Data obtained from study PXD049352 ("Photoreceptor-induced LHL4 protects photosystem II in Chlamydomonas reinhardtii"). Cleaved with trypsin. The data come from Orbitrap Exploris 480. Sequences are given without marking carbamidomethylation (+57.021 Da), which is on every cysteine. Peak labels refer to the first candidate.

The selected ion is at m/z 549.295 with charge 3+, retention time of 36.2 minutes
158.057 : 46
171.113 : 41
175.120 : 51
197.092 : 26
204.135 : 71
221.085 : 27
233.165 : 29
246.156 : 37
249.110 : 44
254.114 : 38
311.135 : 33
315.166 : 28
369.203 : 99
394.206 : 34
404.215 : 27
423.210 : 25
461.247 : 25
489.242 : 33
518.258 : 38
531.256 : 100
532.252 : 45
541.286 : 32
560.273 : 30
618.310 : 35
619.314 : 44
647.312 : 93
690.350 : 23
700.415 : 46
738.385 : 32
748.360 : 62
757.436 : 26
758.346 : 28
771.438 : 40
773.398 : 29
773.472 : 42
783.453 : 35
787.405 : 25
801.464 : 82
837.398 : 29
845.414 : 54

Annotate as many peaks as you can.
175.120 y1 +R
246.156 y2 +A
489.242 y4 +NE
647.312 y6 +SA
748.360 y7 +T
845.414 y8 +P
423.210 y8^2+
738.385 y13^2+
171.113 b2 +AV
700.415 b6
801.464 b7 +T
783.453 b7-H2O
773.472 a7
560.273 internal PYTPT

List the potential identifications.
1) AVIRPYTPTSANEAR (confidence 99%)

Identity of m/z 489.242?
m/z 489.242 is assigned as y4, that is, the last 4 residues (NEAR), charge 1+.

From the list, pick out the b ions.
b2, b6 and b7.

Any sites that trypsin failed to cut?
No missed cleavages.